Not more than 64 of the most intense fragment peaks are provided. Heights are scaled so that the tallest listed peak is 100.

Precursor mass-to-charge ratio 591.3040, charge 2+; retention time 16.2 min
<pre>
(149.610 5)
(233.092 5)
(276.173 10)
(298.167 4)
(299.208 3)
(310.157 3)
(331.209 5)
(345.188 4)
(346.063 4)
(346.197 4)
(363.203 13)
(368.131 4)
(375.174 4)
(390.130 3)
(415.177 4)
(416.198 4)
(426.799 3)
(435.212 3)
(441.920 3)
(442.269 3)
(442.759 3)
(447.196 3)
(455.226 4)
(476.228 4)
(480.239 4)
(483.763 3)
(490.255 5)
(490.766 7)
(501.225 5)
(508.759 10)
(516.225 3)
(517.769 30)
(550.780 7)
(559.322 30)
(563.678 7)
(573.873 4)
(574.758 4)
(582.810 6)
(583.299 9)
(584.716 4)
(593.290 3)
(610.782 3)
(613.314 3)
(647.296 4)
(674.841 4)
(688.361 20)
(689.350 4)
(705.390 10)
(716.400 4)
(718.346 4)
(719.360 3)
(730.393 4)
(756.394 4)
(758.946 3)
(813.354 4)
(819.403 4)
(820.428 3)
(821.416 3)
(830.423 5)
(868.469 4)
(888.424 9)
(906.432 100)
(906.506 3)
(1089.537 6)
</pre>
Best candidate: FKSMEEVVGR
Est. probability: 0.99
Elemental formula: C51H84N14O16S; Monoisotopic mass: 1180.5910 Da; Matched intensity: 53%; Bonds covered: 6 of 9; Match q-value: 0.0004; Observed mass: 1180.593 Da; Order not shown by the fragments: E6-V7, V8-R10
Marked peaks:
* 331.209 = y3+
* 559.322 = y5+
* 688.361 = y6+
* 819.403 = y7+
* 906.432 = y8+
* 517.769 = y9++
* 276.173 = b2+
* 363.203 = b3+
* 888.424 = y8-H2O+
* 508.759 = y9-H2O++
* 345.188 = b3-H2O+
* 476.228 = b4-H2O+

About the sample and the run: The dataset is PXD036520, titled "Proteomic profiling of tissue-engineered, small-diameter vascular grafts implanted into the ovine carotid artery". The sample originates from Ovis aries. The enzyme used for digestion was trypsin. Which instrument? timsTOF Pro.